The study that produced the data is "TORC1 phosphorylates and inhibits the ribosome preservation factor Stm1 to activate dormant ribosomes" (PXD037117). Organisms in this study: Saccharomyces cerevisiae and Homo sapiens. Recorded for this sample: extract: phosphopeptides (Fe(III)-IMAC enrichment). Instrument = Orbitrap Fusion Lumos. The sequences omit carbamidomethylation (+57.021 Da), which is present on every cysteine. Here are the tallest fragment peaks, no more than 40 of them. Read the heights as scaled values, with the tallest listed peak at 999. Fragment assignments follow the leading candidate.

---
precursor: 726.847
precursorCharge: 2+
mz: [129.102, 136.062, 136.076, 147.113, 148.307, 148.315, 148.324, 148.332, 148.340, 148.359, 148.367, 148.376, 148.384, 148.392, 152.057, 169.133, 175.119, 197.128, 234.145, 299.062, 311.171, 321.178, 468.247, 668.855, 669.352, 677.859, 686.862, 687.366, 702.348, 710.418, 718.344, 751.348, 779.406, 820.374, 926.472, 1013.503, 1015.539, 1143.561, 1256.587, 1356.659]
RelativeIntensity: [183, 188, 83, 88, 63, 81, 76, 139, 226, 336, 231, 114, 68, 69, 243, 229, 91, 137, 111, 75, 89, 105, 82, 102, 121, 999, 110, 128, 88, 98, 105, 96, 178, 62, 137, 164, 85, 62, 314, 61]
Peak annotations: y1-18 = 129.102; y1 = 147.113; y2 = 234.145; y3 = 321.178; y4 = 468.247; precursor-98^2+ = 677.859; y6 = 702.348; precursor-17^2+ = 718.344; b6 = 751.348; b7-18 = 820.374; y9 = 1015.539
Assignment: RNS[Phospho]SILSFFSSK
P(correct): 75%
Other contenders: RNSS[Phospho]ILSFFSSK - 25%
The fragments leave the site open.
Measured neutral mass: 1451.679 Da